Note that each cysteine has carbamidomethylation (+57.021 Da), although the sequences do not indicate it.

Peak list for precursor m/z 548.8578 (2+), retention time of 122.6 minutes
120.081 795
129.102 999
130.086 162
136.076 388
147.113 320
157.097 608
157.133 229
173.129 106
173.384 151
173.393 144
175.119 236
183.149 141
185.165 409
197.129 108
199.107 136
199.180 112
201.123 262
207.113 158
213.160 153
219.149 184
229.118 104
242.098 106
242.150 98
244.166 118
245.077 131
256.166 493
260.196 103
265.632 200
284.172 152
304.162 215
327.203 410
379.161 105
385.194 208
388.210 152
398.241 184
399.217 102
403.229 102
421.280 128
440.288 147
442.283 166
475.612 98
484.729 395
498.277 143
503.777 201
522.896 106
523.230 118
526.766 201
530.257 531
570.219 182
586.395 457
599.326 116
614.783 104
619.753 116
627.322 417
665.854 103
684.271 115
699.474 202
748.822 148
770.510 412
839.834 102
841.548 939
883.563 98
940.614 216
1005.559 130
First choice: (carb)-LVAALPTIKK [probable, 85%]
Precursor error: -0.5 ppm
Matched intensity: 39%
Bond coverage: 6 of 9
Residues the ladder does not order: P6-K9
Ion assignments: [(129.102, "a1"), (130.086, "y1-NH3"), (147.113, "y1"), (157.097, "b1"), (242.150, "VAA internal"), (256.166, "b2"), (327.203, "b3"), (398.241, "b4"), (421.280, "y8^2"), (440.288, "PTIK internal"), (586.395, "y5"), (699.474, "y6"), (770.510, "y7"), (841.548, "y8"), (940.614, "y9")]

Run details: Sample conditions: organism: human gut microbiota; material: fecal microbes (stool). Cleavage enzyme: trypsin. The instrument was Orbitrap Fusion, and the fragmentation method was HCD.